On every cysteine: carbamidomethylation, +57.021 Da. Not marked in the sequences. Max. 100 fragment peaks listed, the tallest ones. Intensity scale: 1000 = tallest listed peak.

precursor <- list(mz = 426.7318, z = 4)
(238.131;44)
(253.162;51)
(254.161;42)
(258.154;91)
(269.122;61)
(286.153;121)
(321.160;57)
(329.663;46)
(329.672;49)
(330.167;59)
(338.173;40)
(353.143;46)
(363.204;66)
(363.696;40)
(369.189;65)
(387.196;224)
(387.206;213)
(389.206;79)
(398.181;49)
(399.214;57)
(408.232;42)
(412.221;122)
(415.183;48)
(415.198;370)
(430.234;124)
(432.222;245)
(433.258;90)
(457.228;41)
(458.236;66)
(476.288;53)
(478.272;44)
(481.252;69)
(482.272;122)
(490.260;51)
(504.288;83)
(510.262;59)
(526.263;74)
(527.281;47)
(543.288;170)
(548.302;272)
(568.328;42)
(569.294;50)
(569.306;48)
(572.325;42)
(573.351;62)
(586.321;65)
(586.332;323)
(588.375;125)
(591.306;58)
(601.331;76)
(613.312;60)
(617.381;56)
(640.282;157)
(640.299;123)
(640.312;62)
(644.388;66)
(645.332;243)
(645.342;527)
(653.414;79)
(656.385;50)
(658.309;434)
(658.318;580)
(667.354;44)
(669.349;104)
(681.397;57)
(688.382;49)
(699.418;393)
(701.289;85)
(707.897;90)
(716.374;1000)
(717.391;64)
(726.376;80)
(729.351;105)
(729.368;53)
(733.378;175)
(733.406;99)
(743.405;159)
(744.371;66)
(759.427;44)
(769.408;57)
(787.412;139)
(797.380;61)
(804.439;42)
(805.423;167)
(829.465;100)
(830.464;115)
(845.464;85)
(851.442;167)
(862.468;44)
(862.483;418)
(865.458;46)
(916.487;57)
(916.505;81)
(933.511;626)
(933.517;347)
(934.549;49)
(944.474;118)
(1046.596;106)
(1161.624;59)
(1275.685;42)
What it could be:
1. REEKDIAYLRPDAK - high
Elemental formula: C74H122N22O24 | Observed mass: 1702.898 Da
Peak assignments: 258.154 (a2+), 269.122 (b2-NH3+), 286.153 (b2+), 329.663 (b5++), 369.189 (RPD internal), 387.196 (a3+), 412.221 (y4-H2O+), 415.198 (b3+), 430.234 (y4+), 433.258 (YLR internal), 482.272 (LRPD internal), 526.263 (b4-NH3+), 543.288 (b4+), 568.328 (y5-H2O+), 569.306 (y5-NH3+), 586.332 (y5+), 640.299 (b5-H2O+), 658.318 (b5+), 681.397 (y6-H2O+), 699.418 (y6+), 845.464 (y7-NH3+), 862.483 (y7+), 916.487 (y8-NH3+), 933.517 (y8+), 1046.596 (y9+), 1161.624 (y10+)

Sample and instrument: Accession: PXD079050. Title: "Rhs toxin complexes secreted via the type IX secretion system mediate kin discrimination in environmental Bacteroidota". The material is from Chryseobacterium nematophagum. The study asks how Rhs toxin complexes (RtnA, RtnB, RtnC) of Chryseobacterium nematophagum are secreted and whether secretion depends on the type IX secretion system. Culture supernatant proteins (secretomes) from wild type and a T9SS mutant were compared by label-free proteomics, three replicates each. Overnight culture supernatants were filtered and proteins precipitated with TCA, then digested with trypsin by FASP. Peptides were run by nanoLC on a C18 Aurora column coupled to a timsTOF HT in DDA-PASEF mode. Experimental condition: material: culture supernatant (secreted proteins); time: overnight culture; extract: TCA precipitation. Digestion protease: trypsin. Instrument for these spectra: timsTOF HT.